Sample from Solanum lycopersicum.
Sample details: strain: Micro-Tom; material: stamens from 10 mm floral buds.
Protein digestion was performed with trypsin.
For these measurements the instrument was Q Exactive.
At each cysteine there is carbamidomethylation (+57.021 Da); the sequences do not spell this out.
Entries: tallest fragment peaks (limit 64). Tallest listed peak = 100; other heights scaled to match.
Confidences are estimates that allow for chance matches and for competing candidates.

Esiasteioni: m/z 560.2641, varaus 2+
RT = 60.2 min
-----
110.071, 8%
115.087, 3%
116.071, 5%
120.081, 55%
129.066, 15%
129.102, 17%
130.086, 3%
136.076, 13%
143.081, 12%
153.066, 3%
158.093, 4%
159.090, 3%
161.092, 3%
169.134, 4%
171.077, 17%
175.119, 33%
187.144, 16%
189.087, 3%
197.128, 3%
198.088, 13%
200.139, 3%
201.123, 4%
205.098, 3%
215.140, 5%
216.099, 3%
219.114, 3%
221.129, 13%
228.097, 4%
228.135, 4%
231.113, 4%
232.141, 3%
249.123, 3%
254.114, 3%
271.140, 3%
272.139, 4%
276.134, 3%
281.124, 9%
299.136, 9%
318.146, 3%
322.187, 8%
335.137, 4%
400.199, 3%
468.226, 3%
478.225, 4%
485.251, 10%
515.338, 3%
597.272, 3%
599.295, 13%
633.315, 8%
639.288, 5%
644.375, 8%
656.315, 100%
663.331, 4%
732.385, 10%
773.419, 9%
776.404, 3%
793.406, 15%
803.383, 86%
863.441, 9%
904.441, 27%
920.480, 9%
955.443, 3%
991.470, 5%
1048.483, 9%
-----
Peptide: AGSTFGNYFR (confident, 99%)
PTMs: none
Molecular formula: C51H70N14O15
Theoretical neutral mass: 1118.5145 Da
Explained intensity: 64%
Bonds covered: 9 of 9
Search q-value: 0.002
Peptide ends: one end was not made by the enzyme
Order taken from the database: none
Peak labels:
656.315 y5
803.383 y6
120.081 immonium F
175.119 y1
171.077 int. ST-H2O
129.066 b2
599.295 y4
198.088 b3-H2O
136.076 immonium Y
221.129 int. TF-CO
485.251 y3
1048.483 y9
299.136 b4-H2O
322.187 y2
639.288 y5-NH3
991.470 y8
231.113 int. TF-H2O
158.093 y1-NH3
335.137 int. GNY
216.099 b3
205.098 int. FG
249.123 int. TF
189.087 int. ST
161.092 int. ST-CO
468.226 y3-NH3